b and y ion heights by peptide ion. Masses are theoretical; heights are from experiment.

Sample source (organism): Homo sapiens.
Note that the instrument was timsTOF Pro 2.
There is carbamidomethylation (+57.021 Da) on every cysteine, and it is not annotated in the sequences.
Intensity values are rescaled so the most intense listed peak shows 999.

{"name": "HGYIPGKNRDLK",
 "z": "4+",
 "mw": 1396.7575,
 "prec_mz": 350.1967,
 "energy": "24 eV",
 "mz": [260.197, 358.151, 464.272, 471.235, 602.346, 645.368, 773.463, 830.484],
 "y": [999, 819, 458, 180, 587, 355, 242, 427],
 "annotation": ["y2", "b3", "y8^2", "b4", "y10^2", "y5", "y6", "y7"]}

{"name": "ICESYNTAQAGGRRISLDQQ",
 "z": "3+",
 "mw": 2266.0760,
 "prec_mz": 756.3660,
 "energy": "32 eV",
 "mz": [403.165, 490.197, 932.967, 997.488, 1061.011, 1077.503],
 "y": [573, 508, 999, 789, 461, 315],
 "annotation": ["b3", "b4", "y17^2", "y18^2", "b19^2", "y19^2"]}

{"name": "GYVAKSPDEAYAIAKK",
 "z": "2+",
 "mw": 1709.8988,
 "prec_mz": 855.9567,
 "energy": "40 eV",
 "mz": [275.208, 346.245, 391.198, 519.293, 606.325, 764.466, 893.509, 1105.589, 1192.621, 1252.584, 1320.716, 1365.668, 1564.801],
 "y": [573, 799, 999, 825, 764, 391, 956, 487, 608, 730, 330, 530, 530],
 "annotation": ["y2", "y3", "b4", "b5", "b6", "y7", "y8", "y10", "y11", "b12", "y12", "b13", "b15"]}

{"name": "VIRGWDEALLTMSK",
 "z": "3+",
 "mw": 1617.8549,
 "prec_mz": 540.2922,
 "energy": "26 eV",
 "mz": [234.145, 290.162, 346.704, 364.198, 365.185, 369.261, 426.282, 428.719, 464.238, 466.233, 520.780, 577.322, 579.317, 612.362, 627.846, 692.401, 703.858, 727.389, 736.882, 760.401, 763.438, 856.431, 892.481, 927.468, 1007.508, 1040.552],
 "y": [110, 117, 168, 194, 158, 158, 49, 236, 302, 436, 127, 76, 999, 142, 155, 576, 215, 416, 76, 139, 239, 390, 171, 566, 120, 226],
 "annotation": ["y2", "y5^2", "y6^2", "b6^2", "y3", "b3", "b4", "b7^2", "b8^2", "y4", "b9^2", "b10^2", "y5", "b5", "b11^2", "y6", "y12^2", "b6", "b13^2", "y13^2", "y7", "b7", "y8", "b8", "y9", "b9"]}

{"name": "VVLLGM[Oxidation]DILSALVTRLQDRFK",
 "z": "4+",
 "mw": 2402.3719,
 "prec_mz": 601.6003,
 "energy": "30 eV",
 "mz": [312.228, 532.304, 581.838, 638.380, 673.899, 717.415, 744.396, 773.957, 830.499, 888.012, 990.041],
 "y": [566, 739, 601, 708, 229, 999, 601, 550, 617, 117, 775],
 "annotation": ["b3", "y8^2", "y9^2", "y10^2", "y11^2", "y12^2", "b7", "y13^2", "y14^2", "y15^2", "y17^2"]}

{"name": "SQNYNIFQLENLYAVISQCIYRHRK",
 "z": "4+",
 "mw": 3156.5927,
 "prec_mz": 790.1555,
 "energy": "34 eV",
 "mz": [493.204, 607.247, 624.325, 680.867, 720.331, 730.401, 765.920, 847.451, 867.400, 903.993, 961.015, 995.458, 1025.536, 1032.552, 1082.078, 1108.542, 1146.108, 1219.642, 1237.585, 1276.184, 1351.628],
 "y": [567, 399, 596, 821, 461, 807, 716, 999, 317, 495, 384, 346, 697, 480, 697, 365, 437, 519, 288, 528, 106],
 "annotation": ["b4", "b5", "y9^2", "y10^2", "b6", "y11^2", "y12^2", "y13^2", "b7", "y14^2", "y15^2", "b8", "y16^2", "y7", "y17^2", "b9", "y18^2", "y19^2", "b10", "y20^2", "b11"]}

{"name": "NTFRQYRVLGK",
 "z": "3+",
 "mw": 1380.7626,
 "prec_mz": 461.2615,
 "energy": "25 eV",
 "mz": [317.218, 483.749, 519.267, 533.283, 583.843, 589.825, 618.336, 634.367, 735.451, 863.510],
 "y": [315, 135, 408, 311, 885, 605, 999, 577, 124, 114],
 "annotation": ["y3", "b7^2", "b4", "b8^2", "y9^2", "b9^2", "b10^2", "y10^2", "y6", "y7"]}

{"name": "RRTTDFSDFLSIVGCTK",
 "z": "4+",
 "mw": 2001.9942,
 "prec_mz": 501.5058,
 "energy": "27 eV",
 "mz": [315.670, 339.186, 408.191, 432.720, 465.213, 490.233, 563.767, 564.281, 570.292, 620.309, 630.332, 663.826, 677.365, 720.367, 764.397, 798.412, 877.481],
 "y": [166, 185, 140, 164, 323, 999, 738, 239, 369, 418, 171, 291, 256, 161, 152, 97, 186],
 "annotation": ["b5^2", "y6^2", "y3", "b7^2", "y4", "b8^2", "b9^2", "y5", "y10^2", "b10^2", "b5", "b11^2", "y6", "b12^2", "y7", "b14^2", "y8"]}

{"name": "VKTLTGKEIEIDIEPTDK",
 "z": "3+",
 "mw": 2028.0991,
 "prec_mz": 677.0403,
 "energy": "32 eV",
 "mz": [460.240, 465.743, 485.800, 550.322, 586.806, 589.283, 600.372, 606.864, 664.377, 702.367, 794.409, 817.394, 850.951, 857.509, 901.475, 930.478, 965.523, 1059.521, 1172.604, 1301.647, 1327.747],
 "y": [299, 773, 559, 999, 412, 999, 553, 446, 463, 322, 869, 660, 333, 547, 931, 531, 333, 226, 282, 435, 226],
 "annotation": ["y4", "y8^2", "b9^2", "b10^2", "y10^2", "y5", "b6", "b11^2", "b12^2", "y6", "y14^2", "y7", "y15^2", "b8", "y16^2", "y8", "y17^2", "y9", "y10", "y11", "b12"]}